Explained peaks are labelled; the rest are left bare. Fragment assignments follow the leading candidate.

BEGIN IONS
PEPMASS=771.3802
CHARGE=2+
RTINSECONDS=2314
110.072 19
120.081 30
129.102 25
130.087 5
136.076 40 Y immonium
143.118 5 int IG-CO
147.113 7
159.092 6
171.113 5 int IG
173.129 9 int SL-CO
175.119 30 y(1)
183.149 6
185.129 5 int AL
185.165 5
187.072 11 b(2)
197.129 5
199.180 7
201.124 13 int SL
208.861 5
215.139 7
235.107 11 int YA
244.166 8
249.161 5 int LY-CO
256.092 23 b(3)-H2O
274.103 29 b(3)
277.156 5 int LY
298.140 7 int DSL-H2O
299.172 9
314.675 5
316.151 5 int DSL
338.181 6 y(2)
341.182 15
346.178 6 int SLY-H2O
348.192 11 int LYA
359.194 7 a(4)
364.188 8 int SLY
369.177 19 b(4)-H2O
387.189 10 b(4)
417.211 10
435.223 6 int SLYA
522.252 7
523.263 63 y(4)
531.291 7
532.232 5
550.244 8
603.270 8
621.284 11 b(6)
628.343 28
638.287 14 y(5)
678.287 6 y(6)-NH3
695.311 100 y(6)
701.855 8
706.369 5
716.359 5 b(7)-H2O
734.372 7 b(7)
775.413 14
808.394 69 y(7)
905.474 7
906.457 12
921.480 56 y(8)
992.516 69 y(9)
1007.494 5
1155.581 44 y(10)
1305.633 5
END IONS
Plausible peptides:
* ADSLYALIGDGQYR, 99%
Modified residues: none; Elemental formula: C68H104N18O23; Backbone bonds with an ion: 11 of 13; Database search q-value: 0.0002

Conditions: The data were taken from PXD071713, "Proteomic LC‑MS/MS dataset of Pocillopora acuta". The sample comes from Pocillopora acuta. Conditions of this sample: material: whole larvae (pool of 10); time: stage 4 settler. Cleavage enzyme: trypsin. Fragment spectra were generated by HCD and measured on Q Exactive HF.